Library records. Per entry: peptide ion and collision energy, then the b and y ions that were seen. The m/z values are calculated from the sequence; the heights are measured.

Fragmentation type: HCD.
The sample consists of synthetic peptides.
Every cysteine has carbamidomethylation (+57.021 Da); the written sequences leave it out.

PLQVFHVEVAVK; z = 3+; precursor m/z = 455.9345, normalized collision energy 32
'147.113': 100 (y1) / '211.144': 42 (b2) / '246.181': 37 (y2) / '317.218': 24 (y3) / '339.203': 41 (b3) /
'361.703': 45 (b6²⁺) / '391.232': 45 (y7²⁺) / '411.237': 15 (b7²⁺) / '416.287': 21 (y4) / '438.271': 27 (b4) /
'464.766': 26 (y8²⁺) / '475.758': 89 (b8²⁺) / '514.300': 18 (y9²⁺) / '525.293': 24 (b9²⁺) / '545.329': 41 (y5) /
'578.330': 23 (y10²⁺) / '585.340': 18 (b5) / '634.872': 35 (y11²⁺) / '644.398': 59 (y6) / '722.398': 26 (b6) /
'781.457': 39 (y7) / '821.467': 13 (b7) / '928.525': 47 (y8) / '950.509': 18 (b8) / '1027.594': 23 (y9) /
'1049.578': 10 (b9) / '1120.615': 12 (b10)

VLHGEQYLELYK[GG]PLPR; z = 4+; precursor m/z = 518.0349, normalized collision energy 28
'175.119': 2 (y1) / '241.658': 11 (y4²⁺) / '242.154': 3 (y5³⁺) / '272.172': 18 (y2) / '332.674': 4 (b6²⁺) /
'350.219': 2 (b3) / '362.727': 10 (y5²⁺) / '385.256': 3 (y3) / '414.206': 6 (b7²⁺) / '444.259': 9 (y6²⁺) /
'470.748': 4 (b8²⁺) / '482.309': 100 (y4) / '500.801': 6 (y7²⁺) / '535.269': 7 (b9²⁺) / '536.283': 5 (b5) /
'591.811': 3 (b10²⁺) / '621.864': 5 (y9²⁺) / '664.341': 19 (b6) / '673.343': 1 (b11²⁺) / '703.396': 2 (y10²⁺) /
'724.446': 9 (y5) / '827.405': 27 (b7) / '887.510': 7 (y6) / '940.489': 5 (b8) / '1000.594': 3 (y7) /
'1069.531': 11 (b9) / '1129.636': 1 (y8) / '1182.615': 5 (b10) / '1345.679': 1 (b11)

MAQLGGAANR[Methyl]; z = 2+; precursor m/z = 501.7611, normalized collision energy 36
'189.135': 17 (y1) / '203.085': 12 (b2) / '303.178': 9 (y2) / '331.143': 28 (b3) / '374.215': 11 (y3) /
'445.252': 7 (y4) / '502.273': 24 (y5) / '559.295': 100 (y6) / '672.379': 52 (y7) / '800.437': 10 (y8) /
'871.474': 7 (y9)

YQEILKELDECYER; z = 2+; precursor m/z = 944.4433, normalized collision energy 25
'175.119': 15 (y1) / '292.129': 49 (b2) / '421.172': 78 (b3) / '534.256': 52 (b4) / '621.277': 4 (y9²⁺) /
'627.255': 16 (y4) / '647.340': 20 (b5) / '677.819': 10 (y10²⁺) / '734.361': 16 (y11²⁺) / '756.298': 73 (y5) /
'775.435': 7 (b6) / '798.882': 52 (y12²⁺) / '862.912': 11 (y13²⁺) / '871.325': 31 (y6) / '904.477': 22 (b7) /
'984.409': 41 (y7) / '1017.562': 14 (b8) / '1113.452': 100 (y8) / '1132.589': 43 (b9) / '1241.547': 88 (y9) /
'1261.631': 9 (b10) / '1354.631': 84 (y10) / '1421.662': 3 (b11) / '1467.715': 22 (y11) / '1596.757': 31 (y12) /
'1713.768': 8 (b13)

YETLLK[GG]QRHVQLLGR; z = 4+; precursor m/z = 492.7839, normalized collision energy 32
'175.119': 5 (y1) / '232.140': 4 (y2) / '293.113': 17 (b2) / '343.221': 1 (y6²⁺) / '345.224': 6 (y3) /
'394.161': 2 (b3) / '411.751': 3 (y7²⁺) / '450.269': 6 (y10³⁺) / '458.309': 17 (y4) / '487.964': 23 (y11³⁺) /
'489.801': 8 (y8²⁺) / '525.658': 30 (y12³⁺) / '553.831': 31 (y9²⁺) / '559.341': 100 (y13³⁺) / '586.367': 25 (y5) /
'602.355': 32 (y14³⁺) / '642.346': 1 (b9²⁺) / '674.900': 58 (y10²⁺) / '685.436': 10 (y6) / '731.442': 86 (y11²⁺) /
'787.984': 21 (y12²⁺) / '822.494': 5 (y7) / '838.508': 2 (y13²⁺)

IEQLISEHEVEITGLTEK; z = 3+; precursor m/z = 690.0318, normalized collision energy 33
'147.113': 49 (y1) / '243.134': 100 (b2) / '276.155': 21 (y2) / '324.682': 3 (y6²⁺) / '371.193': 80 (b3) /
'377.203': 43 (y3) / '484.277': 20 (b4) / '490.287': 8 (y4) / '547.309': 28 (y5) / '628.330': 51 (y11²⁺) /
'648.356': 49 (y6) / '692.851': 11 (y12²⁺) / '736.367': 71 (y13²⁺) / '761.440': 28 (y7) / '792.909': 74 (y14²⁺) /
'849.451': 66 (y15²⁺) / '890.483': 41 (y8) / '913.481': 43 (y16²⁺) / '961.491': 3 (b17²⁺) / '978.002': 41 (y17²⁺) /
'989.551': 44 (y9) / '1079.537': 3 (b9) / '1118.594': 36 (y10) / '1178.605': 8 (b10) / '1255.653': 18 (y11) /
'1307.648': 7 (b11) / '1384.695': 5 (y12) / '1471.728': 20 (y13) / '1584.812': 3 (y14)

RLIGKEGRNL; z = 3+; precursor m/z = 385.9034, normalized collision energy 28
'132.102': 3 (y1) / '270.192': 24 (b2) / '284.700': 2 (b5²⁺) / '349.221': 19 (b6²⁺) / '358.706': 4 (y6²⁺) /
'383.277': 29 (b3) / '387.217': 5 (y7²⁺) / '402.246': 2 (y3) / '440.298': 71 (b4) / '443.759': 2 (y8²⁺) /
'455.783': 3 (b8²⁺) / '459.267': 68 (y4) / '500.301': 4 (y9²⁺) / '512.804': 9 (b9²⁺) / '568.393': 24 (b5) /
'588.310': 100 (y5) / '716.405': 6 (y6) / '773.426': 9 (y7)